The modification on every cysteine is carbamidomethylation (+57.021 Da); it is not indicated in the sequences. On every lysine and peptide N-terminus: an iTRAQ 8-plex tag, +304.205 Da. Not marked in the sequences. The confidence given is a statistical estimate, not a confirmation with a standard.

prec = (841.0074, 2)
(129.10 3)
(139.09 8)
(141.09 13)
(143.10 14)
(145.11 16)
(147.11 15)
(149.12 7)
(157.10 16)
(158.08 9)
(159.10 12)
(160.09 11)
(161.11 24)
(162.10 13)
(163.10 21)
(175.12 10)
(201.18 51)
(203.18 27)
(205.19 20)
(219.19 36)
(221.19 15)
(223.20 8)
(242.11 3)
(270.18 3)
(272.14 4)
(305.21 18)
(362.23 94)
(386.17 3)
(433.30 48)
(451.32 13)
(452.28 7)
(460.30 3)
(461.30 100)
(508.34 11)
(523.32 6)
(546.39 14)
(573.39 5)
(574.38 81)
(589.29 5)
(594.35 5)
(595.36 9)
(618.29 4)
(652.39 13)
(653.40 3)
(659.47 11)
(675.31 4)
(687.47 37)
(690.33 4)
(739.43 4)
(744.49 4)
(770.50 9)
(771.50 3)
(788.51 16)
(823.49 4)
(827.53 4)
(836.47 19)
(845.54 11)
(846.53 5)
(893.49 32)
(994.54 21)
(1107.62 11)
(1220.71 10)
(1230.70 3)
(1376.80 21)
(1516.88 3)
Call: GVLLTGPSGSGK
Confidence: 0.99
Modified residues: only the fixed ones; Chemical formula: C60[13C]14H129N19[15N]2O22; Theoretical neutral mass: 1680.0031 Da; Error: -1.7 ppm; Explained intensity: 57%; Order not fixed by the main ion series: P7-S8
Fragment matches: 242.11 int(GPS) | 305.21 whole tag | 362.23 b1 | 386.17 int(PSGSG) | 433.30 a2 | 451.32 y1 | 461.30 b2 | 508.34 y2 | 546.39 a3 | 574.38 b3 | 595.36 y3 | 652.39 y4 | 659.47 a4 | 687.47 b4 | 770.50 b5-H2O | 788.51 b5 | 827.53 b6-H2O | 836.47 y6 | 845.54 b6 | 893.49 y7 | 994.54 y8 | 1107.62 y9 | 1220.71 y10 | 1230.70 b11

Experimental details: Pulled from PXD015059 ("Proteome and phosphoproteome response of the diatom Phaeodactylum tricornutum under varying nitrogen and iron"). Sampled organism(s): Phaeodactylum tricornutum. Conditions of this sample: material: cells. The enzyme used for digestion was trypsin. MS used: LTQ Orbitrap Velos.